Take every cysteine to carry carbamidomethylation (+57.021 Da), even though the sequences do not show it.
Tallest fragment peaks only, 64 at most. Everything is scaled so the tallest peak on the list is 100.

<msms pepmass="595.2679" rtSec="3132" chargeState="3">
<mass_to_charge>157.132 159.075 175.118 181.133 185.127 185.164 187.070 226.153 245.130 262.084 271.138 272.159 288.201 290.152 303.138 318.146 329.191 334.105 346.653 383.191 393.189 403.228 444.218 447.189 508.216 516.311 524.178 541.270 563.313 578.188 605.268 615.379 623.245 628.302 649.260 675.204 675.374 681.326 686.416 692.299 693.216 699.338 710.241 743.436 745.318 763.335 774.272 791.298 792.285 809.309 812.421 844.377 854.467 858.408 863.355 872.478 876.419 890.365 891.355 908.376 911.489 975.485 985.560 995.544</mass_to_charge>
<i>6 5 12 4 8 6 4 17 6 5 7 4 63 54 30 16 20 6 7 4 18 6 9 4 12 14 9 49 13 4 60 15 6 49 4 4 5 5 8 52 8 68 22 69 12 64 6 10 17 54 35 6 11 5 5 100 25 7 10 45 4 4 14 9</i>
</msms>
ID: GEM(ox)NFDVVIASPDAM(ox)R
Match probability: 99%
Also possible: n/a
Modifications: oxidation on M3 and oxidation on M15
Chemical formula: C74H118N20O27S2
Calculated mass: 1782.7917 Da
Error: -5.5 ppm
Share of listed intensity explained: 61%
Peak annotations: 699.338: y7-64 | 763.335: y7 | 605.268: y5 | 809.309: b7 | 692.299: y6 | 628.302: y6-64 | 541.270: y5-64 | 908.376: b8 | 812.421: y8-64 | 303.138: y5(2+) | 876.419: y8 | 710.241: b6 | 329.191: y3-64 | 393.189: y3 | 792.285: b7-17 | 745.318: y7-18 | 175.118: y1 | 508.216: y4 | 891.355: b8-17 | 791.298: b7-18 | 524.178: internal M(ox)NFD | 444.218: y4-64 | 693.216: b6-17 | 346.653: y6(2+) | 890.365: b8-18 | 271.138: y5-64(2+) | 334.105: b3 | 844.377: b8-64 | 858.408: y8-18 | 159.075: a2 | 272.159: internal IAS | 187.070: b2 | 975.485: y9 | 911.489: y9-64 | 578.188: b5-17

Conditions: Peptides were produced with trypsin as the protease. Instrument = Orbitrap Fusion Lumos; fragmentation = HCD.